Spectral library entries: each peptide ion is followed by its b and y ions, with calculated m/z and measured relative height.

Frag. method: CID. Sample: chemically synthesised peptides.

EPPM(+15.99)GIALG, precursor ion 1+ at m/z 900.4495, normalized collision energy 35
324.155	20	b3
471.191	50	b4
528.212	30	b5
577.301	90	y6
641.296	370	b6
674.354	999	y7
712.333	300	b7
825.417	649	b8

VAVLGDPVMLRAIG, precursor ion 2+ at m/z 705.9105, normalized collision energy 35
270.181	110	b3
383.265	90	b4
416.262	140	y4
428.757	20	y8++
440.287	50	b5
529.346	100	y5
555.314	260	b6
571.324	130	y11++
576.334	60	b11++
611.852	999	b12++
620.858	260	y12++
652.366	20	b7
656.376	40	y13++
660.386	110	y6
668.394	509	b13++
751.435	70	b8
759.455	20	y7
856.507	579	y8
882.475	80	b9
971.534	160	y9
995.559	120	b10
1028.556	450	y10
1141.640	160	y11
1151.661	50	b11
1222.698	100	b12
1240.708	20	y12

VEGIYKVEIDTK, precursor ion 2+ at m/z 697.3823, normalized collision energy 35
229.118	100	b2
248.160	460	y2
286.140	130	b3
345.695	20	b6++
363.187	90	y3
395.229	10	b7++
399.224	80	b4
416.742	20	y7++
459.750	20	b8++
476.271	170	y4
498.274	60	y8++
516.292	30	b9++
554.816	20	y9++
562.287	120	b5
573.806	30	b10++
583.327	979	y10++
605.314	190	y5
624.330	80	b11++
647.848	190	y11++
690.382	40	b6
704.383	150	y6
789.451	140	b7
832.477	240	y7
918.493	290	b8
995.541	599	y8
1031.577	160	b9
1108.625	30	y9
1146.604	999	b10
1165.646	170	y10
1247.652	70	b11

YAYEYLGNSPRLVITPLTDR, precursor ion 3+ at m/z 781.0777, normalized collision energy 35
235.108	30	b2
301.169	20	y5++
351.693	10	y6++
398.171	50	b3
527.214	110	b4
592.362	20	y10++
601.330	150	y5
640.888	190	y11++
657.809	30	b11++
684.404	240	y12++
690.277	120	b5
702.378	210	y6
714.351	50	b12++
741.425	180	y13++
763.886	130	b13++
769.936	999	y14++
803.361	140	b6
815.462	230	y7
820.428	70	b14++
826.478	689	y15++
860.383	40	b7
870.951	100	b15++
908.010	829	y16++
914.531	30	y8
972.531	480	y17++
974.425	30	b8
1027.615	10	y9
1054.063	789	y18++
1061.457	50	b9
1084.057	10	b19++
1089.581	90	y19++

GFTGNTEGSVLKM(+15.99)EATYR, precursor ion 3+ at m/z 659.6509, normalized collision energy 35
205.097	29	b2
306.145	57	b3
393.676	14	y6++
439.230	29	y3
457.724	86	y7++
510.267	57	y4
514.266	43	y8++
563.800	57	y9++
635.827	171	y11++
639.310	100	y5
700.348	100	y12++
734.343	14	b14++
750.872	243	y13++
786.345	71	y6
807.893	185	y14++
836.404	528	y15++
886.928	999	y16++
1063.505	14	b11

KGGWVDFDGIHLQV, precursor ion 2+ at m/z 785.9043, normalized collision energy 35
246.145	30	y2
359.229	30	y3
429.224	40	b4
496.288	190	y4
528.293	90	b5
606.793	959	b11++
609.372	20	y5
643.320	220	b6
663.336	609	b12++
664.835	30	y11++
666.393	310	y6
721.857	10	y13++
727.365	999	b13++
790.388	10	b7
905.415	450	b8
928.489	210	y8
962.437	30	b9
1043.516	180	y9
1075.521	529	b10
1142.584	90	y10
1212.580	330	b11
1325.664	340	b12
1328.663	20	y11
1385.685	30	y12
1442.706	100	y13